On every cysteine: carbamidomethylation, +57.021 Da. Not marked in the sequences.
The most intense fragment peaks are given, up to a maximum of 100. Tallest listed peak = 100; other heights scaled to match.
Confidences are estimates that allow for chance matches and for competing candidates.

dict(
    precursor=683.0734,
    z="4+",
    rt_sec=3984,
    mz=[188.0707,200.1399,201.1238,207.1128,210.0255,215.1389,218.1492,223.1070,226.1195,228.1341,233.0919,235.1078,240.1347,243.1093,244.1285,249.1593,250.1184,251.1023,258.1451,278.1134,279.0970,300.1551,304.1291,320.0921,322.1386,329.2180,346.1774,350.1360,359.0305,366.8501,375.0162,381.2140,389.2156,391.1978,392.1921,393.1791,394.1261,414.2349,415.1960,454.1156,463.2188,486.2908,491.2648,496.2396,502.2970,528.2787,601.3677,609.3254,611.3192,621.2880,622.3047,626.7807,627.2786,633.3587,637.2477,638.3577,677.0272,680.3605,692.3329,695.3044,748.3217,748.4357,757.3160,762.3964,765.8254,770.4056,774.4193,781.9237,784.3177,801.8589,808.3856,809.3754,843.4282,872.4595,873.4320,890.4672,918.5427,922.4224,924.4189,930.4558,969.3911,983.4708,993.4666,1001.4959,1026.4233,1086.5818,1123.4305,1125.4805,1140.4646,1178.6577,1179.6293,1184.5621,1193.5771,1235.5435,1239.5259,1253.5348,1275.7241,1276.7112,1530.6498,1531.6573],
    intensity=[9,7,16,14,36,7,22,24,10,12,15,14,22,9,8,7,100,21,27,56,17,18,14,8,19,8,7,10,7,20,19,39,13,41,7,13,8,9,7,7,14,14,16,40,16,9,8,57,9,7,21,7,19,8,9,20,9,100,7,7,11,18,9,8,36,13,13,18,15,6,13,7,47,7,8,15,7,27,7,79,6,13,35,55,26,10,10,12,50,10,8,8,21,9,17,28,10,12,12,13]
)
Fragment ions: 200.1399 [y_2-H2O] | 201.1238 [y_2-NH3] | 218.1492 [y_2] | 240.1347 [int VAS-H2O] | 243.1093 [int GGQ] | 250.1184 [a_2] | 258.1451 [int VAS] | 278.1134 [b_2] | 300.1551 [int AID] | 304.1291 [int ASY-H2O] | 322.1386 [int ASY] | 350.1360 [int DYA] | 381.2140 [y_3] | 391.1978 [b_3] | 393.1791 [int ASYA] | 394.1261 [int DYD] | 463.2188 [int YAID] | 496.2396 [y_4] | 609.3254 [y_5] | 626.7807 [b_11^2] | 680.3605 [y_6] | 757.3160 [b_13-NH3^2] | 765.8254 [b_13^2] | 843.4282 [y_7] | 930.4558 [y_8] | 983.4708 [y_9-H2O] | 1001.4959 [y_9] | 1235.5435 [b_11-NH3] | 1530.6498 [b_13] | 1531.6573 [b_13 isotope]
Hits: {"NYINGGQFDKDYDVVASYAIDYAK": "99%"}
Modified residues: none
Calculated monoisotopic mass: 2728.2657 Da
Precursor error: -0.4 ppm
Cleavages seen: 12 of 23
Neutral mass: 2728.264 Da

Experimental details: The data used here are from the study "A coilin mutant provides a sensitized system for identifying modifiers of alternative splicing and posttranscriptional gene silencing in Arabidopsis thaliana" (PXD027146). In terms of species, the sample is from Arabidopsis thaliana. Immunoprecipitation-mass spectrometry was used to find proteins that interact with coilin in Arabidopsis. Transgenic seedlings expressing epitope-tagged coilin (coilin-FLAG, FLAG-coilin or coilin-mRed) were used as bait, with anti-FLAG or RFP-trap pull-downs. The sample: strain: Col-0; material: seedlings; time: 2 weeks old. Protein digestion was performed with trypsin. Instrument and fragmentation method: Q Exactive, HCD.